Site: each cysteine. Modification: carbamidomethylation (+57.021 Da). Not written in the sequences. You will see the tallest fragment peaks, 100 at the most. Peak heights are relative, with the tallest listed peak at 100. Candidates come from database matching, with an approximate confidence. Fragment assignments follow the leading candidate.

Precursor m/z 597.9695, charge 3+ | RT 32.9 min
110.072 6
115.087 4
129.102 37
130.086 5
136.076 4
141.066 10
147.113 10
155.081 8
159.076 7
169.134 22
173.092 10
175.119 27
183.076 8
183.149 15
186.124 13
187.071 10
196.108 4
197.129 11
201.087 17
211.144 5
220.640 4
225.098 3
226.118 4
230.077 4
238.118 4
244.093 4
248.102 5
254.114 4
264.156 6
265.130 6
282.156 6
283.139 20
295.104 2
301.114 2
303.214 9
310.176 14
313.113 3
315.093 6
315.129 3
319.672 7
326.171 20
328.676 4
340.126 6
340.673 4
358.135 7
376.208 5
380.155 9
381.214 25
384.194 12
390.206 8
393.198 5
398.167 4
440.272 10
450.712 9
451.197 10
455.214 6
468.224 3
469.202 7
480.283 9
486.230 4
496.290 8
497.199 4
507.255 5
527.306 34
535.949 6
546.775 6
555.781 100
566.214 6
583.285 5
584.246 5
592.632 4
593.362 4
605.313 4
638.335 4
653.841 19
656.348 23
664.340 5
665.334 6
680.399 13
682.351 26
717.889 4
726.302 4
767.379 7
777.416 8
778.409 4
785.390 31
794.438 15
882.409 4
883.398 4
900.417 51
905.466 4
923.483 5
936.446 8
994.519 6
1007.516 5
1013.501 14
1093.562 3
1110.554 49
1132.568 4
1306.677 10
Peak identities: 175.12 is y1 +R; 303.21 is y2 +K; 440.27 is y3 +H; 220.64 is y3²⁺; 527.31 is y4 +S; 264.16 is y4²⁺; 656.35 is y5 +E; 328.68 is y5²⁺; 785.39 is y6 +E; 393.20 is y6²⁺; 900.42 is y7 +D; 450.71 is y7²⁺; 1013.50 is y8 +L; 507.26 is y8²⁺; 1110.55 is y9 +P; 555.78 is y9²⁺; 605.31 is y10²⁺ +V; 1306.68 is y11 +P; 653.84 is y11²⁺; 717.89 is y12²⁺ +K; 535.95 is y14³⁺ +NG; 187.07 is b2 +AD; 301.11 is b3 +N; 358.14 is b4 +G; 486.23 is b5 +K; 583.29 is b6 +P; 682.35 is b7 +V; 390.21 is b8²⁺ +P; 1007.52 is b10 +LD; 638.34 is y5-H2O; 319.67 is y5-H2O²⁺; 767.38 is y6-H2O; 384.19 is y6-H2O²⁺; 882.41 is y7-H2O; 883.40 is y7-NH3; 546.78 is y9-H2O²⁺; 340.13 is b4-H2O; 468.22 is b5-H2O; 469.20 is b5-NH3; 283.14 is b6-H2O²⁺; 664.34 is b7-H2O; 159.08 is a2; 169.13 is int PV-CO; 183.15 is int PL-CO; 186.12 is int GK; 197.13 is int PV; 211.14 is int PL; 225.10 is int SH; 230.08 is int DN; 326.17 is int PLD; 455.21 is int PLDE; 110.07 is H immonium
Match: ADNGKPVPLDEESHKR 0.99
Mods: none | Elemental formula: C75H122N24O27 | Cleavages seen: 14 of 15 | Protein match: Pleiotropic regulator 1 (PLRG1, O43660) | Location: 27-42 | Order taken from the database: A1-D2

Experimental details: The specimen is from Homo sapiens. Ions fragmented via HCD.